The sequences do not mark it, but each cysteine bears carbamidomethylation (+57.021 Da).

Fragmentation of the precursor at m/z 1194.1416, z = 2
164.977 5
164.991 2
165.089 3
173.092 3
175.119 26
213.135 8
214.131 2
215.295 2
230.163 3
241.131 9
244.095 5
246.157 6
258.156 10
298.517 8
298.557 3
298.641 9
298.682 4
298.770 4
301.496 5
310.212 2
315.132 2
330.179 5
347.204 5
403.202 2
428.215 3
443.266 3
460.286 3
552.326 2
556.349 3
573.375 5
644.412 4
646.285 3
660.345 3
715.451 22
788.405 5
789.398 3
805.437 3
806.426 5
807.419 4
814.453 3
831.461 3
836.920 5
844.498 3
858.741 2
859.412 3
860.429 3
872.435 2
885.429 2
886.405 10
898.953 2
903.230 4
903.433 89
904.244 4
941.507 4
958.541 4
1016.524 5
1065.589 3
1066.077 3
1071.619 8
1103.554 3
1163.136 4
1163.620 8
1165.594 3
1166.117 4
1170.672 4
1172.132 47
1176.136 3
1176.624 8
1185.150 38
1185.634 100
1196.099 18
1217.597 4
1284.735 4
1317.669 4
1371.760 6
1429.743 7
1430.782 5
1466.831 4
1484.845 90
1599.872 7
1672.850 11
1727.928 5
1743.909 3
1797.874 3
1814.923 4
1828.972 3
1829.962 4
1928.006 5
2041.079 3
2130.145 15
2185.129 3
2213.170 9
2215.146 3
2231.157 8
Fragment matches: 175.119: y1+, 246.157: y2+, 347.204: y3+, 460.286: y4+, 573.375: y5+, 644.412: y6+, 715.451: y7+, 844.498: y8+, 958.541: y9+, 1071.619: y10+, 1170.672: y11+, 1284.735: y12+, 1371.760: y13+, 1484.845: y14+, 1599.872: y15+, 1727.928: y17+, 1828.972: y18+, 2130.145: y21+, 2231.157: y22+, 258.156: b2+, 660.345: b6+, 788.405: b8+, 903.433: b9+, 1016.524: b10+, 1103.554: b11+, 1217.597: b12+, 1429.743: b14+, 1672.850: b16+, 836.920: b16++, 872.435: b17++, 1814.923: b18+, 1928.006: b19+, 2041.079: b20+, 2213.170: b22+, 330.179: y3-NH3+, 443.266: y4-NH3+, 556.349: y5-NH3+, 941.507: y9-NH3+, 1466.831: y14-H2O+, 241.131: b2-NH3+, 885.429: b9-H2O+, 886.405: b9-NH3+, 1797.874: b18-NH3+, 898.953: b18-H2O++, 230.163: a2+, 1185.150: parent-H2O++, 1185.634: parent-NH3++, 173.092: internal TA, 244.095: internal NE, 315.132: internal NEA, 403.202: internal TPGF, 428.215: internal LNEA, 1829.962: y18+ 13C
Putative peptide: RTPGFTGADLSNVLNEAALLTAR
Certainty: very strong, 99%
Modified residues: none | Molecular formula: C103H171N31O34 | Share of listed intensity explained: 73% | Bonds covered: 19 of 22 | From protein: ATP-dependent zinc metalloprotease FtsH (ftsH, A0ABY6I9C2) | Precursor neutral mass: 2386.269 Da

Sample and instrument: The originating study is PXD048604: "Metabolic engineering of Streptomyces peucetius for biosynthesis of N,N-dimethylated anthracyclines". The origin of the sample is Streptomyces peucetius subsp. caesius. Cleaved with trypsin. Run on Q Exactive HF, fragmented with HCD.